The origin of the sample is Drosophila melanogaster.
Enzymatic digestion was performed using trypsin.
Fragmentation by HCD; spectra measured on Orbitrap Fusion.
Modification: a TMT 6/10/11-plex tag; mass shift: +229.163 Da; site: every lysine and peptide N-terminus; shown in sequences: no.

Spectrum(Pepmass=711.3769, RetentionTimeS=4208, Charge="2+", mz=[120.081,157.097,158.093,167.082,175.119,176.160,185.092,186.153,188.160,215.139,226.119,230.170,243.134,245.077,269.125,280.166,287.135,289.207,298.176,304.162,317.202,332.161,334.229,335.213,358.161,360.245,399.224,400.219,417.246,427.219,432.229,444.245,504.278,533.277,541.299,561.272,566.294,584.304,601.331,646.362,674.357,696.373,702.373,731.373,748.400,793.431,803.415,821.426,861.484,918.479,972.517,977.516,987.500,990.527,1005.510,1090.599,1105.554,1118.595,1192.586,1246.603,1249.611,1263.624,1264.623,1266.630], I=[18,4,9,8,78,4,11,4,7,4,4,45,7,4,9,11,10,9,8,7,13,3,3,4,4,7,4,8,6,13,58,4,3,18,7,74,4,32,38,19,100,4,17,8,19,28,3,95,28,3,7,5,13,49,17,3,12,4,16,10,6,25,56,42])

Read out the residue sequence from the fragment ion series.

The neutral mass is 1420.739 Da for the 2+ precursor at m/z 711.3769.

From a start of water plus a proton (19.018), the y ions read from the C-terminal end:
y1 175.119: +156.101 = R
y2 304.162: +129.043 = E
y3 417.246: +113.084 = L/I
y4 504.278: +87.032 = S
y5 601.331: +97.053 = P
y6 748.400: +147.069 = F
y7 861.484: +113.084 = L/I
y8 990.527: +129.043 = E
y9 1105.554: +115.027 = D
From the last y ion to the whole peptide (MH+): 316.19 = S with the terminal +229.16

b ladder as read from the N-terminus, with a proton (1.007) as the base:
b1 317.202: +316.195 = S with the terminal +229.16
b2 432.229: +115.027 = D
b3 561.272: +129.043 = E
b4 674.357: +113.085 = L/I
b5 821.426: +147.069 = F
b6 918.479: +97.053 = P
b7 1005.510: +87.031 = S
b8 1118.595: +113.085 = L/I
Difference between MH+ less water and the last b ion: 285.14 = tentatively E + R, or V + W, order unknown

Assigned peptide SDELFPSLER, theoretical mass 1420.740 Da. Telling L from I takes more than these masses.

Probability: 0.99
Assignments: {"b(4)": 674.357, "b(5)": 821.426, "y(1)": 175.119, "b(3)": 561.272, "b(2)": 432.229, "y(8)": 990.527, "tag ion": 230.170, "y(5)": 601.331, "y(5)-NH3": 584.304, "a(5)": 793.431, "y(7)": 861.484, "a(4)": 646.362, "y(6)": 748.400, "Imm-F": 120.081, "a(3)": 533.277, "b(7)": 1005.510, "prec-H2O(2+)": 702.373, "int(PSLE)": 427.219, "b(1)": 317.202, "b(7)-H2O": 987.500, "y(9)": 1105.554, "int(PS)": 185.092, "int(PSL-H2O)": 280.166, "y(2)-NH3": 287.135, "a(1)": 289.207, "y(1)-NH3": 158.093, "int(PS-H2O)": 167.082, "int(PSL)": 298.176, "y(6)-NH3": 731.373, "y(3)-NH3": 400.219, "int(EL)": 243.134, "y(8)-H2O": 972.517, "y(2)": 304.162, "y(3)": 417.246, "a(7)": 977.516, "int(PS-CO)": 157.097, "b(8)": 1118.595, "int(EL-CO)": 215.139, "int(DE)": 245.077, "int(DEL)": 358.161, "y(4)": 504.278, "b(5)-H2O": 803.415, "b(6)": 918.479, "a(8)": 1090.599, "int(FPS)": 332.161}